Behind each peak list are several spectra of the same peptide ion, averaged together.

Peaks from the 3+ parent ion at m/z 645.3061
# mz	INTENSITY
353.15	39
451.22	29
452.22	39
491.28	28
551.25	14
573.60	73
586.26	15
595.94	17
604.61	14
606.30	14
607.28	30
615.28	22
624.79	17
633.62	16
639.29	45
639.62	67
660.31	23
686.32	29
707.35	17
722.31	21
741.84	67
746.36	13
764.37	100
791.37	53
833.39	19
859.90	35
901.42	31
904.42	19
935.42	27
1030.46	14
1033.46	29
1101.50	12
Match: NTHVYAFAEHGTDLGSSK (confidence 0.99)
Modified residues: none
Calculated mass: 1932.8966 Da
Backbone bonds with an ion: 13 of 17
Peak annotations: 491.28 y5; 606.30 y6; 707.35 y7; 764.37 y8; 901.42 y9; 451.22 y9++; 1030.46 y10; 1101.50 y11; 551.25 y11++; 624.79 y12++; 660.31 y13++; 741.84 y14++; 791.37 y15++; 859.90 y16++; 573.60 y16+++; 607.28 y17+++; 353.15 b3; 452.22 b4; 615.28 b5; 686.32 b6; 833.39 b7; 904.42 b8; 1033.46 b9; 722.31 b13++; 746.36 y8-H2O; 639.29 p-H2O+++; 639.62 p-NH3+++

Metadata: The biological source of the sample is Zea mays. Note that fragmentation was by CID.